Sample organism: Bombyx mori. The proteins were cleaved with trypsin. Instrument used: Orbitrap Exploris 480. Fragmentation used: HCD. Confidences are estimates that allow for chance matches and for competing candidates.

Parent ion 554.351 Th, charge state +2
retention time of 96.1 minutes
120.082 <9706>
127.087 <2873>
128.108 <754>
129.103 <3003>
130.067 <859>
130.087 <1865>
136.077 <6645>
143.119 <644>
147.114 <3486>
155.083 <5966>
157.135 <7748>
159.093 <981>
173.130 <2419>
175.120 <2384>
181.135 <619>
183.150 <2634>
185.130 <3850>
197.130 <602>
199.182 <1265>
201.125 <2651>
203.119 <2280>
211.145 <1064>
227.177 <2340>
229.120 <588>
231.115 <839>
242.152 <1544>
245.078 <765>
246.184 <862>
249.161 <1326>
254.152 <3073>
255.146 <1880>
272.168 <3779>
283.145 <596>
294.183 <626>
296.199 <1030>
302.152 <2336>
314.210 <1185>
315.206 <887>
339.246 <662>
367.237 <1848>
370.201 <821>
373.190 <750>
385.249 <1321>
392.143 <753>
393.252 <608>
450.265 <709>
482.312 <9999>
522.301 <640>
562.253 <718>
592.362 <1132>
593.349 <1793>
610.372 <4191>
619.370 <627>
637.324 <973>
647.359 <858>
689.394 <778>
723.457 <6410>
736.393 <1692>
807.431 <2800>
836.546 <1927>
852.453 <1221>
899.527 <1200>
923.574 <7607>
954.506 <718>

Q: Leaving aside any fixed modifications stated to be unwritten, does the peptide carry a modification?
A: No, none to report.

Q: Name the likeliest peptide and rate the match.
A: ALSLLQPIPR (prob. 0.99)

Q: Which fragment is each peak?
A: 482.312 y4; 157.135 a2; 923.574 y8; 723.457 y6; 610.372 y5; 185.130 b2; 254.152 b3-H2O; 201.125 LS internal; 183.150 PI-CO internal; 173.130 LS-CO internal; 175.120 y1; 227.177 LL internal; 836.546 y7; 255.146 y2-NH3; 367.237 b4-H2O; 593.349 y5-NH3; 242.152 LQ internal; 385.249 b4; 199.182 LL-CO internal; 314.210 LSL internal; 211.145 PI internal; 296.199 LSL-H2O internal

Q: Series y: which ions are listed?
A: y1, y4, y5, y6, y7 and y8.